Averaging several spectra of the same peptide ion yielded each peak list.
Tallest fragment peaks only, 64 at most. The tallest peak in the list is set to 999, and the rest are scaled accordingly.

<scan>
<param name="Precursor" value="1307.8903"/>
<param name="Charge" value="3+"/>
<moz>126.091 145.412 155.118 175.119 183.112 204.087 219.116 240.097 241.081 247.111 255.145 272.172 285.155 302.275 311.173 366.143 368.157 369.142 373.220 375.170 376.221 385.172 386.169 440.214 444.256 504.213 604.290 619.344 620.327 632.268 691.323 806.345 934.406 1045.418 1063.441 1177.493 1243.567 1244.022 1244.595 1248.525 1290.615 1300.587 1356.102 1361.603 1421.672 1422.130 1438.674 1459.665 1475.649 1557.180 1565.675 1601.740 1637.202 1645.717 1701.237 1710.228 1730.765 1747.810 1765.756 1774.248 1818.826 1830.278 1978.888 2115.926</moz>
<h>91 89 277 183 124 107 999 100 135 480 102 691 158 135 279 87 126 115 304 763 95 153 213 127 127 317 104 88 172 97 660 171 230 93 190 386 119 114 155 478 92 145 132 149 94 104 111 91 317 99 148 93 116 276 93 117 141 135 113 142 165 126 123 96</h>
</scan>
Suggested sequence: M[+15.9949]VQEQC[+57.0215]C[+57.0215]QNQLEELHC[+57.0215]ATGIN[+0.9840]LANEQDSC[+57.0215]ATPR - 0.99
Modifications: oxidation on M1, carbamidomethylation on C6, carbamidomethylation on C7, carbamidomethylation on C16, deamidation on N21 and carbamidomethylation on C29; Molecular formula: C154H249N49O61S5; Calculated monoisotopic mass: 3920.6492 Da; Explained intensity: 73%; Cleavages seen: 22 of 32; Stretches of unproven order: M1-V2, C7-Q10, L11-L14, T18-N21
Matched peaks: 219.116 (a2); 375.170 (b3); 272.172 (y2); 691.323 (y6); 247.111 (b2); 1248.525 (y11); 1177.493 (y10); 504.213 (b4); 373.220 (y3); 311.173 (b3-64); 1645.717 (y28^2); 934.406 (y8); 386.169 (int. QEQ); 1063.441 (y9); 175.119 (y1); 806.345 (y7); 1818.826 (y17); 1361.603 (y12); 1565.675 (y27^2); 1300.587 (y23^2); 1774.248 (y30^2); 1730.765 (y16-17); 1747.810 (y16); 1356.102 (y24-17^2); 440.214 (b4-64); 444.256 (y4); 368.157 (int. QEQ-18); 183.112 (b2-64); 1978.888 (y18); 1637.202 (y28-17^2); 1765.756 (y30-17^2); 604.290 (y5); 255.145 (y2-17); 1557.180 (y27-17^2); 632.268 (b5); 2115.926 (y19); 1701.237 (y29-17^2)

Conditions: The biological source of the sample is Escherichia coli. Fragmentation technique: HCD.